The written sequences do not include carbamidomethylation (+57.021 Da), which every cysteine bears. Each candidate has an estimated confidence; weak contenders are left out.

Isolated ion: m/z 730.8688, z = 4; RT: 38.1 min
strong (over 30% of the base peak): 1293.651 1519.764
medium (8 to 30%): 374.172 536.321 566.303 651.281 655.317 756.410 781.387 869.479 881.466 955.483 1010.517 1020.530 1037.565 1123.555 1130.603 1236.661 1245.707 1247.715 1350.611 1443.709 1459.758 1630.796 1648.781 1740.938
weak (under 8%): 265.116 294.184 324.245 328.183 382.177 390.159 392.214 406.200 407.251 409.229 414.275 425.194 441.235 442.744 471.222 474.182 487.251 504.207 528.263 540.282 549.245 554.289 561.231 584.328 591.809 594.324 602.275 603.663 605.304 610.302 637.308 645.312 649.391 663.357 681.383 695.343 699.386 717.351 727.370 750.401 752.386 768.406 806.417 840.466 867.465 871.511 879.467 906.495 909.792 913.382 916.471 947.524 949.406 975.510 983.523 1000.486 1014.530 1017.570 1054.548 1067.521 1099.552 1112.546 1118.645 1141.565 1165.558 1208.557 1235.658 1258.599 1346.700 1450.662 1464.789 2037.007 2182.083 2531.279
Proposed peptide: EYVLPHFSVSIEPEYNFIGYKNFK
Assignment confidence: 90%
Could also be: none close
PTMs: none; Calculated mass: 2919.4483 Da; Precursor error: -0.8 ppm; Share of listed intensity explained: 38%; From protein: Complement C5 (C5, P01031); Protein positions: 221-244; Precursor neutral mass: 2919.446 Da; Order not shown by the fragments: E1-H6, F7-S8, V9-I11, P13-E14, N16-F17, K21-N22, F23-K24
What each peak is:
265.116 → a2
294.184 → y2
374.172 → b3-18
487.251 → b8^2
504.207 → int PEYN
536.321 → y4
651.281 → int PEYNF
699.386 → y5
756.410 → y6
869.479 → y7
955.483 → b8-18
1054.548 → b9-18
1130.603 → y9
1141.565 → b10-18
1293.651 → y10
1519.764 → y12
1630.796 → y13-18
1648.781 → y13
2182.083 → y18

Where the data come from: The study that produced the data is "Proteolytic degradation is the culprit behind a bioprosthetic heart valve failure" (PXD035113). Sample organism: Homo sapiens. Leaflet tissue homogenised in T-PER with protease inhibitors, acetone precipitation, urea, DTT/iodoacetamide, trypsin digestion, C18 ZipTip desalting; nanoUHPLC C18 (Bruker Fifteen column), timsTOF Pro DDA-PASEF, positive mode. The proteins were cleaved with trypsin.